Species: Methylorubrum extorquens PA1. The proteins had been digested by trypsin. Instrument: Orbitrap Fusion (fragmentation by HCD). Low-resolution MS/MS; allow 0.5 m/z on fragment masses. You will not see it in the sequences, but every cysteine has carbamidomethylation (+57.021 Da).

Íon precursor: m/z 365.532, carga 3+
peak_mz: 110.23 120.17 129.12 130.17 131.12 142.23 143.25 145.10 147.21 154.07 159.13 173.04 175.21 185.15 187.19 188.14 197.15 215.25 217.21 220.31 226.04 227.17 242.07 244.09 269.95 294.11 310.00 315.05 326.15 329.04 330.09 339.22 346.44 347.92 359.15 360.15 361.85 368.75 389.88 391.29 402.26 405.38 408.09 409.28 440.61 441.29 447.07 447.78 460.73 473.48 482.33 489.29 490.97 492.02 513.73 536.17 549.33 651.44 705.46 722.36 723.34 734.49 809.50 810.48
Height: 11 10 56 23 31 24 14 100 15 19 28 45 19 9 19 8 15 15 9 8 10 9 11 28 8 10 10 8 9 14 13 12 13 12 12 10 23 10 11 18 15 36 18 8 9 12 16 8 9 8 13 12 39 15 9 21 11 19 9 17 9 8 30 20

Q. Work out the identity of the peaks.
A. 147.21 [y1 +K] | 131.12 [y2++ +N] | 651.44 [y5 +DKF] | 326.15 [y5++] | 722.36 [y6 +A] | 361.85 [y6++] | 809.50 [y7 +S] | 405.38 [y7++] | 215.25 [b2 +IT] | 129.12 [y1-H2O] | 391.29 [y3-NH3] | 120.17 [F immonium] | 723.34 [y6 iso1] | 810.48 [y7 iso1]

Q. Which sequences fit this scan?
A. ITASADKFNK - confident, 99%

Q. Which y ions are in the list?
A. y1, y2, y5, y6 and y7.

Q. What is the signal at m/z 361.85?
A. The signal at m/z 361.85 is annotated y6++: the last 6 residues (ADKFNK), charge 2+.

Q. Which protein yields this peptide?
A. Glycogen debranching enzyme (glgX, A0A1S1P9I3), residues 444 to 453.

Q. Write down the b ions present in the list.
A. b2.